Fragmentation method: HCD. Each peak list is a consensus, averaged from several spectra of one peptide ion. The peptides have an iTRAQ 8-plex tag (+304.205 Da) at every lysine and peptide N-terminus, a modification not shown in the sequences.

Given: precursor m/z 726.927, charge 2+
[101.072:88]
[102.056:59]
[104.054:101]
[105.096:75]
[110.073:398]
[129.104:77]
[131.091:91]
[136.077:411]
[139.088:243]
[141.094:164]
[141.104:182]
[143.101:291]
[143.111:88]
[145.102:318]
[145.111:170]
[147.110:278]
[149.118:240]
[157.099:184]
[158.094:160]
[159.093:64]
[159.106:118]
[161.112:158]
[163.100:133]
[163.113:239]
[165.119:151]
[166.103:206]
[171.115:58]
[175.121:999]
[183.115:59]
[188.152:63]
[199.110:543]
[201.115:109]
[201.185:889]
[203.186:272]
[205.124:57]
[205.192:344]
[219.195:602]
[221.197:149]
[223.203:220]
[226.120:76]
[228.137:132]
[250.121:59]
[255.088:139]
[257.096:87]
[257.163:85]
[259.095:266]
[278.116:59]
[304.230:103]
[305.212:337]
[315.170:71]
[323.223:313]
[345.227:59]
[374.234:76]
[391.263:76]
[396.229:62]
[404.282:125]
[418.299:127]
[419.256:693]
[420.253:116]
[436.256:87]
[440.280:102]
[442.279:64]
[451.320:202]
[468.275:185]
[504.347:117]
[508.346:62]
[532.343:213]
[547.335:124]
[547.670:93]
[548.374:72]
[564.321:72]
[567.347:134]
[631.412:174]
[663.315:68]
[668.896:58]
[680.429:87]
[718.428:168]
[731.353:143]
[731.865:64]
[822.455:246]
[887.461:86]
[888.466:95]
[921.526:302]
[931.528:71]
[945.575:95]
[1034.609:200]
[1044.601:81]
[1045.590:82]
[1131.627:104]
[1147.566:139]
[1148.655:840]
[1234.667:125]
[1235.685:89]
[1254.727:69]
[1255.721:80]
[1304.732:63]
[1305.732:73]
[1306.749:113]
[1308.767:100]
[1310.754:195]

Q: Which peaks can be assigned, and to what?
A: 175.121 [y(1) +R]; 345.227 [y(3) +AV]; 822.455 [y(7)]; 921.526 [y(8) +V]; 1034.609 [y(9) +I]; 419.256 [b(1) +N]; 532.343 [b(2) +I]; 631.412 [b(3) +V]; 945.575 [b(6) +SLN]; 158.094 [y(1)-NH3]; 257.163 [y(2)-NH3]; 391.263 [a(1)]; 504.347 [a(2)]; 315.170 [SLN internal]; 136.077 [immonium Y]; 305.212 [tag ion]; 420.253 [b(1) 13C]

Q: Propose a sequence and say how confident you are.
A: NIVSLNYAVR
Probability correct: 99%

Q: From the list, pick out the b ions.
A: b1, b2, b3 and b6.

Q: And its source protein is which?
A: Tail-specific protease (prc, P23865), residues 603 to 612.

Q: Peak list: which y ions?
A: y1, y3, y7, y8 and y9.

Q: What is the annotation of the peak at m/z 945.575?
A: The peak at m/z 945.575 belongs to b(6), i.e. the first 6 residues (NIVSLN), charge 1+.